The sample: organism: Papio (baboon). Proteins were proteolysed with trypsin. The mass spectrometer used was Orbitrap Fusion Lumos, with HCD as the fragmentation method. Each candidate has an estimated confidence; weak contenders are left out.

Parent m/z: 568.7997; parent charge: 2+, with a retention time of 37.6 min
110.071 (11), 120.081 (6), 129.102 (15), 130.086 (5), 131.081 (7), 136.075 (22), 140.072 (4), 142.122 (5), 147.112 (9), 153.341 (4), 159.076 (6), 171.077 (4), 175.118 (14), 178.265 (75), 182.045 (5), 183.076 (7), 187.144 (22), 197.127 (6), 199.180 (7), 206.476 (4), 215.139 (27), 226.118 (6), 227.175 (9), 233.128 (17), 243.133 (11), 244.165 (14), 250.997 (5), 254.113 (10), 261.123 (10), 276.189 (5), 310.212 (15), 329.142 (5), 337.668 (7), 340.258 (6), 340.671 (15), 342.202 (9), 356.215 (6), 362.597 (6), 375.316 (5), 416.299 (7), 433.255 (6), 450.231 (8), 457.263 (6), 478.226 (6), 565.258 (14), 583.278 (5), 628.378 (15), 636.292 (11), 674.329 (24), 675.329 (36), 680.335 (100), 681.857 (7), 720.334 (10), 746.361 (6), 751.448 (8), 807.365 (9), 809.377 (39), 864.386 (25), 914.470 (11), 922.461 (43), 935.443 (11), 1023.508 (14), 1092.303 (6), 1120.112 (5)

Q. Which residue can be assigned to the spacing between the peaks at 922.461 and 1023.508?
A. The two peaks differ by 101.047; this matches threonine (T), residue mass 101.048.

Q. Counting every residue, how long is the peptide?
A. The peptide is 10 residues long.

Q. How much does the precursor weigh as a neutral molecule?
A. First m/z − 1.00728, then × 2: 1135.585 Da.

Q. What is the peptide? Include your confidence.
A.
  ITIEPGTSYR - 99%

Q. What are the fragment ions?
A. 136.075 (immonium Y); 175.118 (y1); 187.144 (a2); 197.127 (b2-H2O); 215.139 (b2); 310.212 (b3-H2O); 340.671 (y6++); 457.263 (b4); 583.278 (y5); 680.335 (y6); 809.377 (y7); 922.461 (y8); 1023.508 (y9)

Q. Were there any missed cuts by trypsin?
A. No site was missed.